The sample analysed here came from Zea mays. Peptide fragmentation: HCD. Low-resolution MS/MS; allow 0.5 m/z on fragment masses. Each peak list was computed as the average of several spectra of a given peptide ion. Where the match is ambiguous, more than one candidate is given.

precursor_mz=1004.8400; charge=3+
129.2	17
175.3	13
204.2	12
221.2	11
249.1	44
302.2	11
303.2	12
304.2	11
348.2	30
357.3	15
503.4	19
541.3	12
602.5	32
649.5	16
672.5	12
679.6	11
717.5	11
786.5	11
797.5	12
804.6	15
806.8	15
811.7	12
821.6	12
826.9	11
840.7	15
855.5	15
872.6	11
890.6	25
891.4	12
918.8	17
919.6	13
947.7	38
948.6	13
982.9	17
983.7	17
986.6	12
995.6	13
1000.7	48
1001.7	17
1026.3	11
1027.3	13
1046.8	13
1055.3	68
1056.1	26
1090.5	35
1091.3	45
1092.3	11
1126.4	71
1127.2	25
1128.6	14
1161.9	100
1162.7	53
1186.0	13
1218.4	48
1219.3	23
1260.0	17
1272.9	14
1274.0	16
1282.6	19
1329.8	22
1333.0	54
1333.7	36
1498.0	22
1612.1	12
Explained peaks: {"y1-H2O": 129.2, "a2": 221.2, "b2": 249.1, "y2": 303.2, "b3": 348.2, "y4": 503.4, "y5": 602.5, "y6": 717.5, "y7-H2O": 786.5, "y18-H2O 2+": 797.5, "y7": 804.6, "y20 2+": 890.6, "y22 2+": 947.7, "y23 2+": 982.9, "y9": 1000.7, "y9 isotope": 1001.7, "b26-H2O 2+ or y25-NH3 2+": 1046.8, "y25 2+": 1055.3, "y26 2+": 1090.5, "y27 2+": 1126.4, "y11": 1128.6, "y28 2+": 1161.9, "y29 2+": 1218.4, "y13": 1272.9, "y30 2+": 1282.6, "y14": 1329.8, "y31 2+": 1333.0}
Top candidate: M[+15.9949]TVTQ[+0.9840]LAAAGSAGGPAGGPAGSGGAPVSDVSLRK 0.99
Matched intensity: 57%
Cleavages seen: 20 of 33